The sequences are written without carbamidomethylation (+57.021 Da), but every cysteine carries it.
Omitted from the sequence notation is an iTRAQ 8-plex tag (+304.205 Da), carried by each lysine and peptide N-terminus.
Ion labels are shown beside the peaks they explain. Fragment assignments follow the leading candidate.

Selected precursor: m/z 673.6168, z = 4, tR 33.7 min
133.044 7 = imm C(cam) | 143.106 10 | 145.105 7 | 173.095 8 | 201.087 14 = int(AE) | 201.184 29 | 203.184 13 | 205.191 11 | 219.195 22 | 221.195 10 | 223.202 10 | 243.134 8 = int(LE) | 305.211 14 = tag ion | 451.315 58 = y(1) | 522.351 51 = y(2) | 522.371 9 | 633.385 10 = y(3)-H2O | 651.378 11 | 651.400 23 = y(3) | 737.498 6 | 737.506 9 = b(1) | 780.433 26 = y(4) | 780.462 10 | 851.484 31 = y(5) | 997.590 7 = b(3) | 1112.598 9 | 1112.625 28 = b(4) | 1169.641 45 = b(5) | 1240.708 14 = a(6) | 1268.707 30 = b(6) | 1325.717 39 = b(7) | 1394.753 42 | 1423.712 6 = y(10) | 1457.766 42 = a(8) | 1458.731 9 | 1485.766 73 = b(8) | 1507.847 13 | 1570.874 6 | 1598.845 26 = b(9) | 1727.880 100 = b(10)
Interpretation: KMEDGVGCLEIAEEAK - confident
Modified residues: only the fixed ones
Elemental formula: C94[13C]21H195N28[15N]3O37S2
Theoretical neutral mass: 2690.4387 Da
Intensity explained: 74%
Backbone bonds with an ion: 14 of 15
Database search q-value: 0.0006
Protein's organism: Felis catus
Observed mass: 2690.438 Da
Stretches of unproven order: M2-E3

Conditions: The biological source of the sample is Felis catus. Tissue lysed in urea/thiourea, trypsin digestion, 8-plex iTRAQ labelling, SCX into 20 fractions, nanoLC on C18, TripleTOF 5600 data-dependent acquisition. The sample: time: 7 days post-infection. The peptides result from digestion with trypsin. The experiment used TripleTOF 5600 as its mass spectrometer.